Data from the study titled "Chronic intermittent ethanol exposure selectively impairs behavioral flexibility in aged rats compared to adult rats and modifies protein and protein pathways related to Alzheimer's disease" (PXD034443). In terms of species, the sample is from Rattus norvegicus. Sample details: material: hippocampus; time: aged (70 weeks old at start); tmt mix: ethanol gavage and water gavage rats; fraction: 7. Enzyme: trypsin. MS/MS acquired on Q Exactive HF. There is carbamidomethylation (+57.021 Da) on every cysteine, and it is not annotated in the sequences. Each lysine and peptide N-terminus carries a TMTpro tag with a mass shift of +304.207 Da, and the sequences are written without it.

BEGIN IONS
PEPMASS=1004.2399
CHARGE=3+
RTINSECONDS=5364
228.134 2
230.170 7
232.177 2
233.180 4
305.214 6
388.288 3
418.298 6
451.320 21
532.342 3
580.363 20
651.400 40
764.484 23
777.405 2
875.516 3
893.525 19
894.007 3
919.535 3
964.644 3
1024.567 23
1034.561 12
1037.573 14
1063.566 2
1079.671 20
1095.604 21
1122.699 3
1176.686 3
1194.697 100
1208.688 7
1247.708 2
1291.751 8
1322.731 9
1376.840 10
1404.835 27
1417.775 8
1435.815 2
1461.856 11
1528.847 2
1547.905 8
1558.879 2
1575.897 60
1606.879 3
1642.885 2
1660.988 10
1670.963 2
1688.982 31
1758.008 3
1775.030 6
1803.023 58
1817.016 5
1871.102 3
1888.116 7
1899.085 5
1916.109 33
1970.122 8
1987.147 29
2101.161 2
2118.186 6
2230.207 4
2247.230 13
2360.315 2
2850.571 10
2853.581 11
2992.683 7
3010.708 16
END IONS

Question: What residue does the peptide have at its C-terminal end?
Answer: That is lysine (K).

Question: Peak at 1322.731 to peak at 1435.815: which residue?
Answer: A gap of 113.084 fits leucine or isoleucine (L/I), residue mass 113.084.

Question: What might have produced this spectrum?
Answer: LNKDDPIGNINLAMEIAEK
P(correct): 0.99

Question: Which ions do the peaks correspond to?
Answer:
| m/z | ion |
|---|---|
| 1194.697 | b5 |
| 1575.897 | b9 |
| 1803.023 | b11 |
| 651.400 | y3 |
| 1916.109 | b12 |
| 1688.982 | b10 |
| 1987.147 | b13 |
| 1404.835 | b7 |
| 1024.567 | y6 |
| 764.484 | y4 |
| 1095.604 | y7 |
| 451.320 | y1 |
| 580.363 | y2 |
| 1079.671 | b4 |
| 893.525 | y5 |
| 3010.708 | precursor |
| 2247.230 | b15 |
| 1461.856 | b8 |
| 1376.840 | a7 |
| 1660.988 | a10 |
| 1322.731 | y9 |
| 1547.905 | a9 |
| 1291.751 | b6 |
| 1970.122 | b13-NH3 |
| 1888.116 | a12 |
| 1208.688 | y8 |
| 418.298 | b1 |
| 2118.186 | b14 |
| 305.214 | whole tag |
| 1775.030 | a11 |
| 1899.085 | b12-NH3 |
| 1817.016 | y14 |
| 2230.207 | b15-NH3 |
| 875.516 | y5-H2O |
| 964.644 | b3 |
| 1606.879 | y12 |
| 1176.686 | b5-H2O |
| 532.342 | b2 |
| 228.134 | int NI |
| 2360.315 | b16 |
| 1670.963 | b10-H2O |
| 777.405 | int NKDD |
| 2101.161 | b14-NH3 |
| 1435.815 | y10 |
| 1558.879 | b9-NH3 |

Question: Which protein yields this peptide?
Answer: Actinin alpha 2 (Actn2, A0A8I6ARF4), residues 277 to 295.